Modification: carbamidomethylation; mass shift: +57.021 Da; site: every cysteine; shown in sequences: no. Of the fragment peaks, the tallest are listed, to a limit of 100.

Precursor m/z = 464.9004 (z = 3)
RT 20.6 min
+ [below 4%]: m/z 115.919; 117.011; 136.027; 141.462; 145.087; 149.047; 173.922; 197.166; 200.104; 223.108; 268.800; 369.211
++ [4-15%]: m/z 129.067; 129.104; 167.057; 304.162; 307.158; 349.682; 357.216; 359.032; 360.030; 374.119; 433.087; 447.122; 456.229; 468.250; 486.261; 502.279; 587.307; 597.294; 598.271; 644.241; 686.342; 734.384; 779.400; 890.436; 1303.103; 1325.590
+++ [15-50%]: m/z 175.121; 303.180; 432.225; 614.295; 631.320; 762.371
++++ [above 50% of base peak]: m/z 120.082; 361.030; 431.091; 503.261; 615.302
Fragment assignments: y1 175.12, y2 303.18, y3 432.23, y4 503.26, y5 631.32, b3 357.22, b4 486.26, b5 615.30, b6 762.37, b7 890.44, y5-NH3 614.30, b4-H2O 468.25, b5-H2O 597.29, b5-NH3 598.27, a5 587.31, int QA 200.10, F immonium 120.08
Possible peptides:
#1 KLDEEFQAQ[Deamidated]QR, moderate
#2 KLDEEFQAQQ[Deamidated]R, very weak
The doubt is over which residue is modified.
Source protein: Tigger transposable element-derived protein 4 (TIGD4, Q8IY51); Residues: 271-281; Taxon: Homo sapiens; Neutral mass: 1391.679 Da

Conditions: The sample was sourced from Homo sapiens. Protease for the digest: trypsin. Tandem mass spectra were obtained by HCD.